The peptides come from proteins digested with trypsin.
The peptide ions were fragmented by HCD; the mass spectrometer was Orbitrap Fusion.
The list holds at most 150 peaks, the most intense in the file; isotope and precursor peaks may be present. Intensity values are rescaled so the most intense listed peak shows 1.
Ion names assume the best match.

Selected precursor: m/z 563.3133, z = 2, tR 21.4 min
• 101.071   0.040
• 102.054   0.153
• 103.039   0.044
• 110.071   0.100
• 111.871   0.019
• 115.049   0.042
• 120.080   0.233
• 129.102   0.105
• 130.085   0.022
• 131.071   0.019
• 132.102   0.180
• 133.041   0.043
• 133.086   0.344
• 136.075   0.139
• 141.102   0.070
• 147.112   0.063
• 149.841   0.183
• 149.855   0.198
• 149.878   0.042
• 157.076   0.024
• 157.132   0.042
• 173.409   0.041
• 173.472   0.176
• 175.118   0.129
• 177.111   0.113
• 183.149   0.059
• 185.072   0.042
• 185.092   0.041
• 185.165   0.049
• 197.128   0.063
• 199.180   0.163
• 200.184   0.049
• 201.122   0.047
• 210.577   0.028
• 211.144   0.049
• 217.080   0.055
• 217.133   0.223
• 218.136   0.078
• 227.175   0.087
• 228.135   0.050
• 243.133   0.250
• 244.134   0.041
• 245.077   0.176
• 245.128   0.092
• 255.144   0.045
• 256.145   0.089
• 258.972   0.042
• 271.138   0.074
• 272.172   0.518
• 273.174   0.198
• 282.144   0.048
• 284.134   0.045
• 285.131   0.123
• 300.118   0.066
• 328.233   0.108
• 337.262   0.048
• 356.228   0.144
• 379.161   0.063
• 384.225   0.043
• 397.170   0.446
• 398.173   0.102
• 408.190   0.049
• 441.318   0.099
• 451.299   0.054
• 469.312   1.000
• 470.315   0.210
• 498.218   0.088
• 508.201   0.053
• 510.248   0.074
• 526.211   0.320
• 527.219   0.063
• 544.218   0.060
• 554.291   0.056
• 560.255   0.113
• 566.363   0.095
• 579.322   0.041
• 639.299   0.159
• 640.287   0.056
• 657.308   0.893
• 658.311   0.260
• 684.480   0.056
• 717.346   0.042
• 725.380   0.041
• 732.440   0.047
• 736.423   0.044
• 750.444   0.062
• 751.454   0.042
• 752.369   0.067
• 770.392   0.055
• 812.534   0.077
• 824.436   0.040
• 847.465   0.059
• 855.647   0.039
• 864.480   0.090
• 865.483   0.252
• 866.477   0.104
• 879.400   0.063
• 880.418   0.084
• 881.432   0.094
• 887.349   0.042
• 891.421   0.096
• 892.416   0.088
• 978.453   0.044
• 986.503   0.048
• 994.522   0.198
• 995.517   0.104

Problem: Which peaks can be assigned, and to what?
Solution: 132.102 y1 +L, 560.255 y5, 657.308 y6 +P, 770.392 y7 +L, 356.228 b2 +K(gg)L, 469.312 b3 +L, 566.363 b4 +P, 750.444 b6 +PS, 865.483 b7 +D, 994.522 b8 +E, 243.133 y2-H2O, 639.299 y6-H2O, 451.299 b3-H2O, 732.440 b6-H2O, 847.465 b7-H2O, 328.233 a2, 441.318 a3, 282.144 int PPS, 300.118 int PSD, 397.170 int PPSD, 526.211 int PPSDE, 102.054 E immonium, 244.134 y2-H2O isotope, 398.173 int PPSD isotope, 470.315 b3 isotope, 527.219 int PPSDE isotope, 658.311 y6 isotope, 751.454 b6 isotope, 995.517 b8 isotope

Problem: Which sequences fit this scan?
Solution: K(gg)LLPPSDEL (0.99)